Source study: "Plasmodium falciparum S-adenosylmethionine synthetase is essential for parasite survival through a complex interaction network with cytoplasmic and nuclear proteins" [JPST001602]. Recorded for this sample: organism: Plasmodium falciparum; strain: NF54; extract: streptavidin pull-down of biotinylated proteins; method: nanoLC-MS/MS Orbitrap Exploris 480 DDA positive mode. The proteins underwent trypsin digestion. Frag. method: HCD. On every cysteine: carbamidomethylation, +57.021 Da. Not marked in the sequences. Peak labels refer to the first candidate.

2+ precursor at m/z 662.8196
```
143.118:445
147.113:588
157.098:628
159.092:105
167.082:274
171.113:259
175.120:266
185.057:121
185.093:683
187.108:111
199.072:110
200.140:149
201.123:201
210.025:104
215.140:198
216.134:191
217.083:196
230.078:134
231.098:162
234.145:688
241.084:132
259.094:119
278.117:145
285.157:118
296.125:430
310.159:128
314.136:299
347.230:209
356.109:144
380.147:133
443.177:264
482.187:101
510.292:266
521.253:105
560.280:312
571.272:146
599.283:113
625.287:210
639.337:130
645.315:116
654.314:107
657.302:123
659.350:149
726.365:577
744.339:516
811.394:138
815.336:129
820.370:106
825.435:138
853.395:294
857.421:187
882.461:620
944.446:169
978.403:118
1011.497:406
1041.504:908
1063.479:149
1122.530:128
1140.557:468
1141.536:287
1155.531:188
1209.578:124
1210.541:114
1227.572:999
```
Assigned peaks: 147.113 y1, 157.098 a2, 167.082 b2-H2O, 185.093 b2, 187.108 internal VS, 199.072 internal SE-H2O, 201.123 internal LS, 216.134 y2-H2O, 217.083 internal SE, 231.098 internal EE-CO, 234.145 y2, 241.084 internal EE-H2O, 259.094 internal EE, 296.125 b3-H2O, 314.136 b3, 347.230 y3, 380.147 internal SEY, 443.177 b4, 482.187 b5-H2O, 510.292 y4, 639.337 y5, 654.314 precursor-NH3++, 726.365 y6, 815.336 b8, 825.435 y7, 882.461 y8, 978.403 b9, 1011.497 y9, 1122.530 y10-H2O, 1140.557 y10, 1209.578 y11-H2O, 1210.541 y11-NH3, 1227.572 y11
Best match: PSEEGVSEYLSK
Confidence: confident
Mods: none | Molecular formula: C57H89N13O23 | Precursor error: +3.9 ppm | Matched intensity: 60% | Neutral mass: 1323.625 Da